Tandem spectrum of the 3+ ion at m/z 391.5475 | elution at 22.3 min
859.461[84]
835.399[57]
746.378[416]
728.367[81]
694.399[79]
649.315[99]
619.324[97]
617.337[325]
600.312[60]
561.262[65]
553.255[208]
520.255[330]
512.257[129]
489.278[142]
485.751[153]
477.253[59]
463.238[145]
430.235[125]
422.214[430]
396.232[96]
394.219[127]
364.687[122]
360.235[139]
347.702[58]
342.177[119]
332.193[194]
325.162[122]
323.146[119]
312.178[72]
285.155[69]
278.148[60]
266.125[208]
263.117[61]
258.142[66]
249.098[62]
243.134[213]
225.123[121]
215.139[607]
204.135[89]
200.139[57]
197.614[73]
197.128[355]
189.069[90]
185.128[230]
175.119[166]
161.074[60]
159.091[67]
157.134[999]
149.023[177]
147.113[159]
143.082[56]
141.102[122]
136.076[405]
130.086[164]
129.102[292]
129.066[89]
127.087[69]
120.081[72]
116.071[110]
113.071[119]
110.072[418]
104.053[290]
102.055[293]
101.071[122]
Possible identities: {"ALELEQE(cam)RK": "50%"}
Neutral mass: 1171.621 Da
Assignments:
147.113 y1
489.278 y3
617.337 y4
746.378 y5
859.461 y6
430.235 y6++
185.128 b2
129.102 y1-H2O
130.086 y1-NH3
600.312 y4-NH3
728.367 y5-H2O
364.687 y5-H2O++
485.751 y7-H2O++
157.134 a2
101.071 imm. Q
102.055 imm. E

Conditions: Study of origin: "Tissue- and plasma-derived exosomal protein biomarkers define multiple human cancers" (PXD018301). The study's record names Homo sapiens and Mus musculus. The sample: strain: 4T1 (breast cancer cell line); material: exosomes from cell culture supernatant; extract: sequential ultracentrifugation, tryptic digest. enzyme=trypsin. Precursor fragmentation: HCD.